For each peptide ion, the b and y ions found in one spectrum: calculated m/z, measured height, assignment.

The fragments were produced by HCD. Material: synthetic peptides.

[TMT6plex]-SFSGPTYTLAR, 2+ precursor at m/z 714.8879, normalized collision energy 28
175.119 (1000) (y1)
246.156 (35) (y2)
317.202 (529) (b1)
359.240 (82) (y3)
460.288 (71) (y4)
464.271 (341) (b2)
551.303 (271) (b3)
608.324 (282) (b4)
806.425 (188) (b6)
821.452 (129) (y7)
965.505 (259) (y9)
969.488 (153) (b7)
1070.536 (177) (b8)
1112.573 (200) (y10)
1183.620 (118) (b9)
1254.657 (212) (b10)

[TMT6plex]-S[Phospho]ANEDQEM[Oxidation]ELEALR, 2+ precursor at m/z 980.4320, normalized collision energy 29
175.119 (890) (y1)
288.203 (190) (y2)
359.240 (1000) (y3)
397.169 (760) (b1)
468.206 (80) (b2)
488.283 (220) (y4)
582.249 (230) (b3)
601.367 (550) (y5)
711.291 (340) (b4)
730.409 (220) (y6)
826.318 (790) (b5)
954.377 (170) (b6)
1006.487 (90) (y8)
1083.419 (190) (b7)
1134.546 (500) (y9)
1249.573 (170) (y10)
1359.497 (90) (b9)
1563.696 (170) (y13)

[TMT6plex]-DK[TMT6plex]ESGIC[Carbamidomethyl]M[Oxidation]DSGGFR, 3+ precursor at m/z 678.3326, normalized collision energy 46
175.119 (390) (y1)
322.187 (30) (y2)
345.197 (260) (b1)
351.731 (50) (b2++)
379.209 (40) (y3)
416.252 (140) (b3++)
436.230 (130) (y4)
459.768 (150) (b4++)
488.279 (470) (b5++)
523.262 (1000) (y5)
544.821 (190) (b6++)
624.837 (70) (b7++)
638.289 (120) (y6)
831.498 (40) (b3)
918.530 (20) (b4)
975.551 (70) (b5)
1088.635 (20) (b6)

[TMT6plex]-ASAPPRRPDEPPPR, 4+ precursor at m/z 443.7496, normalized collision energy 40
175.119 (580) (y1)
233.642 (60) (y4++)
272.172 (200) (y2)
301.207 (160) (b1)
322.533 (30) (b7+++)
369.224 (580) (y3)
388.239 (540) (b2)
393.226 (1000) (b9+++)
436.240 (170) (b10+++)
459.276 (650) (b3)
466.277 (980) (y4)
468.591 (110) (b11+++)
589.336 (40) (b9++)
595.320 (90) (y5)
702.383 (100) (b11++)
807.400 (60) (y7)

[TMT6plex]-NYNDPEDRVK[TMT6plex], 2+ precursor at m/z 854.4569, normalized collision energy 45
344.213 (770) (b1)
376.276 (610) (y1)
475.344 (310) (y2)
486.787 (240) (y6++)
507.276 (200) (b2)
621.319 (200) (b3)
631.445 (530) (y3)
736.346 (850) (b4)
746.472 (270) (y4)
972.568 (1000) (y6)

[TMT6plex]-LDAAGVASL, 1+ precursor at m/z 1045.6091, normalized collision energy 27
343.254 (130) (b1)
458.281 (480) (b2)
529.318 (260) (b3)
600.355 (440) (b4)
657.377 (350) (b5)
703.362 (10) (y8)
756.445 (1000) (b6)
827.482 (730) (b7)
914.514 (370) (b8)

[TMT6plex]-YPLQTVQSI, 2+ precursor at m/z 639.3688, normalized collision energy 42
132.102 (160) (y1)
219.134 (140) (y2)
347.193 (10) (y3)
393.234 (1000) (b1)
490.286 (140) (b2)
603.370 (710) (b3)
731.429 (420) (b4)
788.451 (100) (y7)
832.477 (270) (b5)
931.545 (30) (b6)
1059.604 (10) (b7)